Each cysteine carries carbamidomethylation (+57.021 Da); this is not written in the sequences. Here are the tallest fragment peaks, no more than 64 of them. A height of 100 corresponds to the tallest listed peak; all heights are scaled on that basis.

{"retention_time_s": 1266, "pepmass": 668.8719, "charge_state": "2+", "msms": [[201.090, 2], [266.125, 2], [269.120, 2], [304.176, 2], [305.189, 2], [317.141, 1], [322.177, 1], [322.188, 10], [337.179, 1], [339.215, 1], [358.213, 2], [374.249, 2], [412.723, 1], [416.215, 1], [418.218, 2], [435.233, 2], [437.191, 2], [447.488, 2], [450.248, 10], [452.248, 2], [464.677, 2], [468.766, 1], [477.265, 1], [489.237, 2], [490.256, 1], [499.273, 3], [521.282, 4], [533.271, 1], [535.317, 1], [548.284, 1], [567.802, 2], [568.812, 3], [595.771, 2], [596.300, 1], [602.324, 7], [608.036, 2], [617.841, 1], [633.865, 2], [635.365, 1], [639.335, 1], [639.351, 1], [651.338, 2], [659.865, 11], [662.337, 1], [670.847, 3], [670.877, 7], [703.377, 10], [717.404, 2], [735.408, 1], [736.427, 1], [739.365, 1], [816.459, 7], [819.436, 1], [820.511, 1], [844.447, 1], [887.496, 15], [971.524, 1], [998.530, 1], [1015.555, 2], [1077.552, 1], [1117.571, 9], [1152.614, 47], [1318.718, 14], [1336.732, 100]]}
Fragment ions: 489.237 [y4] | 602.324 [y5 +I] | 703.377 [y6 +T] | 816.459 [y7 +L] | 887.496 [y8 +A] | 1015.555 [y9 +Q] | 1152.614 [y10 +H] | 322.188 [b3 +ALH] | 450.248 [b4 +Q] | 521.282 [b5 +A] | 735.408 [b7 +LT] | 998.530 [y9-NH3] | 499.273 [y9-H2O^2] | 567.802 [y10-H2O^2] | 304.176 [b3-H2O] | 717.404 [b7-H2O] | 659.865 [precursor-H2O^2] | 1336.732 [precursor] | 266.125 [int(HQ)]
Shortlist: {"ALHQALTIANER": "99%"}
Monoisotopic mass: 1335.7259 Da
Precursor mass error: +2.5 ppm
Bonds covered: 7 of 11
Protein: ClpA, ATP-dependent Clp protease, ATP-binding subunit ClpA (clpA, Q57CX0)
Protein positions: 11-22
Order taken from the database: A1-L2, A9-R12

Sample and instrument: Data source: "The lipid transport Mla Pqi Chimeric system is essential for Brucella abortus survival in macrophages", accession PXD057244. Material from Brucella abortus was analysed. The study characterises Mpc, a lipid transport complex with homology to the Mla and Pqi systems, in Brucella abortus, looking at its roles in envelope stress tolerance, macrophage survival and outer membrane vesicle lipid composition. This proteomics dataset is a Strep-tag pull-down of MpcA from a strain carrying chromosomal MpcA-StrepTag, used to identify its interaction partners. Experimental condition: material: cell lysate; extract: Strep-tag affinity pull-down of MpcA (MagStrep XT beads). Digestion was done with trypsin. Tandem mass spectra were obtained on timsTOF Pro.